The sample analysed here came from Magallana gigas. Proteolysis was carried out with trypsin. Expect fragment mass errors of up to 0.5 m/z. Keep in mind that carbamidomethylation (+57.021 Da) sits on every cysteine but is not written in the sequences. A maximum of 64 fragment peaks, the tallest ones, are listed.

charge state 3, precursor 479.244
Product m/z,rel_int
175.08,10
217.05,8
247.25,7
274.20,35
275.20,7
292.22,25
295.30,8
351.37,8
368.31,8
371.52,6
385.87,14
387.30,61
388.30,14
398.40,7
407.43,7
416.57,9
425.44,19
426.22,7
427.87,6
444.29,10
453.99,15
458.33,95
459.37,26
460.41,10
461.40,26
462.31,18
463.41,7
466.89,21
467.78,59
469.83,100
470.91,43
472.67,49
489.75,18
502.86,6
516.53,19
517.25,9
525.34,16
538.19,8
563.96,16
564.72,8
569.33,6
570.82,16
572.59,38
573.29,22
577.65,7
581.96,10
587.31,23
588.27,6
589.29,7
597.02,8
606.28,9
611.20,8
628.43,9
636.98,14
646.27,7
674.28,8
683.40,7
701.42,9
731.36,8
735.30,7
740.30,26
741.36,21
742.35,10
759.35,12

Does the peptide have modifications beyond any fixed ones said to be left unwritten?
The answer is no.

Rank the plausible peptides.
YKEGQENEAIVR (confidence 99%)

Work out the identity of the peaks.
175.08 (y1) | 274.20 (y2) | 387.30 (y3) | 458.33 (y4) | 587.31 (y5) | 701.42 (y6) | 351.37 (y6++) | 636.98 (y11++) | 292.22 (b2) | 606.28 (b5) | 735.30 (b6) | 368.31 (b6++) | 425.44 (b7++) | 489.75 (b8++) | 525.34 (b9++) | 581.96 (b10++) | 569.33 (y5-H2O) | 683.40 (y6-H2O) | 589.29 (b5-NH3) | 388.30 (y3 iso1) | 459.37 (y4 iso1)

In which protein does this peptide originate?
EF-hand domain-containing protein (A0A8W8JXS6), residues 719 to 730.

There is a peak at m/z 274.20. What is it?
The ion y2 accounts for m/z 274.20: the last 2 residues (VR), charge 1+.

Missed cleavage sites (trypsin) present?
The enzyme failed to cut after K2, giving a count of 1.